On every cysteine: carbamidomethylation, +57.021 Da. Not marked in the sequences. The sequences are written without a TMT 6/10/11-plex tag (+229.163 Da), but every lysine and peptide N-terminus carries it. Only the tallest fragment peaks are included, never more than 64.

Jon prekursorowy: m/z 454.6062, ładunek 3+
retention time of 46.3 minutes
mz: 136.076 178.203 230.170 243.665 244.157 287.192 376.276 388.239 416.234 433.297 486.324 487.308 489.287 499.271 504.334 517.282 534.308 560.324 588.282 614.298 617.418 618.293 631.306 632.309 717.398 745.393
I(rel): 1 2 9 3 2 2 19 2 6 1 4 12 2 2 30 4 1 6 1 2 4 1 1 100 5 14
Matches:
1) GETDLIQK (almost certain)
Modifications: only the fixed ones
Calculated mass: 1360.7968 Da
Matched intensity: 92%
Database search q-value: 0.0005
Species: Mus musculus
Matched peaks:
230.170,cleaved tag
244.157,y2-NH3++
287.192,b1
376.276,y1
388.239,a2
416.234,b2
486.324,y2-H2O
487.308,y2-NH3
489.287,a3
499.271,b3-H2O
504.334,y2
517.282,b3
614.298,b4-H2O
617.418,y3
632.309,b4
717.398,a5
745.393,b5

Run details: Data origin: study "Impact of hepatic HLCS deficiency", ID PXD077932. Organism(s): Mus musculus. Experimental condition: run type: fraction series; material: liver; genotype: Hlcs floxed; time: 24 h fasted; tmt mix: eGFP-injected control and iCre-injected Hlcs liver knockout; fraction: 14. Protease for the digest: trypsin. Instrument = Orbitrap Fusion Lumos; fragmentation = HCD.